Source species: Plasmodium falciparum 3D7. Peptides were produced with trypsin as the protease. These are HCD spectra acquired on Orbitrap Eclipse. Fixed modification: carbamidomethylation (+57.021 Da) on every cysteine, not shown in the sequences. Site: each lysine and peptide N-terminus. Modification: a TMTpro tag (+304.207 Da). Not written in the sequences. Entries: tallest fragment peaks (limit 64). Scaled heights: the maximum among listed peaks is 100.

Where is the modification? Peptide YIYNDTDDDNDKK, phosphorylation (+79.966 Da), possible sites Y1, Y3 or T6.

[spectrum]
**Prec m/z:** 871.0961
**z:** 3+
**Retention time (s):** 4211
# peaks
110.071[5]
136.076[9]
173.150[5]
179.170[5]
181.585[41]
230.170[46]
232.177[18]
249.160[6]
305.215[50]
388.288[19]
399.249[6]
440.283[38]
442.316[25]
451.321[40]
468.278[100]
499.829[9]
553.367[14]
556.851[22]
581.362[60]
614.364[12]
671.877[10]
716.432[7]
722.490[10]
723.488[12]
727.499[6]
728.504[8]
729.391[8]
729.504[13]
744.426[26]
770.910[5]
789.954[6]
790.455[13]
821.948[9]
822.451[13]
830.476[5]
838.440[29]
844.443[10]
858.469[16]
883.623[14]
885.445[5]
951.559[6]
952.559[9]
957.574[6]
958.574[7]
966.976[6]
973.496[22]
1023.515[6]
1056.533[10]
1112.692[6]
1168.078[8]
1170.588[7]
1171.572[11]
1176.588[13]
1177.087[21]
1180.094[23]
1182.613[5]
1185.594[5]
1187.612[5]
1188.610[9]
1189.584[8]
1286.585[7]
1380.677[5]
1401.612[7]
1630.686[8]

On the basis of b3 at 744.426, b4 at 858.469 and b5 at 973.496, the site that fits is T6, not Y3. Supporting ion data: b1 at 468.278, b2 at 581.362 and b3 at 744.426. Fit: T6, not Y1. T6 is the modified position, so the peptide reads YIYNDT(+79.97)DDDNDKK.

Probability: 99%
Labelled peaks:
- 136.076: imm Y
- 305.215: cleaved tag
- 440.283: a1
- 442.316: y2²⁺
- 451.321: y1
- 468.278: b1
- 499.829: y3²⁺
- 553.367: a2
- 556.851: y4²⁺
- 581.362: b2
- 614.364: y5²⁺
- 671.877: y6²⁺
- 716.432: a3
- 729.391: y7²⁺
- 744.426: b3
- 770.910: y8-H3PO4²⁺
- 830.476: a4
- 838.440: p-H3PO4³⁺
- 858.469: b4
- 883.623: y2
- 885.445: y10-H3PO4²⁺
- 966.976: y11-H3PO4²⁺
- 973.496: b5
- 1023.515: y12-H3PO4²⁺
- 1056.533: b6-H3PO4
- 1112.692: y4
- 1286.585: b8-H3PO4
- 1401.612: b9-H3PO4
- 1630.686: b11-H3PO4